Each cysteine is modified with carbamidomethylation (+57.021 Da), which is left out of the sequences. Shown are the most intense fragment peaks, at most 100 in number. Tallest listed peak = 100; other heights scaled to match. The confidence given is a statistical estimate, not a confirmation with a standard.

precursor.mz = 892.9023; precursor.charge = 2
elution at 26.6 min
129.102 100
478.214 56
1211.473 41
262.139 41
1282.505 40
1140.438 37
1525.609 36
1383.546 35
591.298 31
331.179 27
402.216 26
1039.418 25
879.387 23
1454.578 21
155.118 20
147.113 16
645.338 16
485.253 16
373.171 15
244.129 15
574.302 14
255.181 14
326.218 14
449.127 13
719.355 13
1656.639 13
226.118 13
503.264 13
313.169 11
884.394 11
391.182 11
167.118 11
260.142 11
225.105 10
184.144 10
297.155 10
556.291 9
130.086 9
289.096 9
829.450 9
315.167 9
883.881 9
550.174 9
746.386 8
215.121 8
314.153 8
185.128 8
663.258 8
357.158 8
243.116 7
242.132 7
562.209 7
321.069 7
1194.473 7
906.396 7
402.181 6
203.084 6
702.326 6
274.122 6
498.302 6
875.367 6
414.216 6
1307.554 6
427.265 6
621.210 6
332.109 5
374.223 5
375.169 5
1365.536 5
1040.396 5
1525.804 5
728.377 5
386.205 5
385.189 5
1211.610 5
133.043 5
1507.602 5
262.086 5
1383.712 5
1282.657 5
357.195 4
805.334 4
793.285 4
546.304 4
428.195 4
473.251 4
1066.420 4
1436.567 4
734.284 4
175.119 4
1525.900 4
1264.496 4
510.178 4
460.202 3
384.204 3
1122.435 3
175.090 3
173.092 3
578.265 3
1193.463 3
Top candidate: KMAATAATCCQLSEDK
Est. probability: 99%
Formula: C70H121N21O27S3
Theoretical neutral mass: 1783.7903 Da
Error: -0.1 ppm
Bonds covered: 14 of 15
Protein's organism: Homo sapiens
Peak annotations: {"129.102": "y1-18", "130.086": "y1-17", "133.043": "Imm-C(cam)", "147.113": "y1", "173.092": "int AT", "175.090": "int MA-28", "203.084": "int MA", "242.132": "b2-18", "243.116": "b2-17", "244.129": "y2-18", "260.142": "b2", "262.086": "int TC", "262.139": "y2", "274.122": "int MAA", "289.096": "int CQ", "313.169": "b3-18", "314.153": "b3-17", "315.167": "int AATA", "321.069": "int CC", "331.179": "b3", "332.109": "int SED", "373.171": "y3-18", "374.223": "a4", "375.169": "int MAAT", "384.204": "b4-18", "385.189": "b4-17", "391.182": "y3", "402.181": "int CQL", "402.216": "b4", "449.127": "int CCQ", "460.202": "y4-18", "478.214": "y4", "485.253": "b5-18", "503.264": "b5", "546.304": "a6", "550.174": "int TCCQ", "556.291": "b6-18", "562.209": "int CCQL", "574.302": "b6", "591.298": "y5", "645.338": "b7", "702.326": "y6-17", "719.355": "y6", "728.377": "b8-18", "746.386": "b8", "879.387": "y7", "884.394": "parent-17(2+)", "1039.418": "y8", "1194.473": "y10-17"}

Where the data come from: The sample material stems from Homo sapiens. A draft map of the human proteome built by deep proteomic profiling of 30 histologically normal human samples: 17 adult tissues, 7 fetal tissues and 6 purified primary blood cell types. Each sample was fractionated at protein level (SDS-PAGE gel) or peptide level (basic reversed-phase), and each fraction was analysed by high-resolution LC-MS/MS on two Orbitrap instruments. Conditions of this sample: clinical group: histologically normal; time: fetal; material: liver; extract: basic reversed-phase peptide fractionation; method: basic reversed-phase fractionation, LTQ Orbitrap Elite; fraction: 14. Enzymatic digestion was performed using trypsin. Acquired with HCD fragmentation.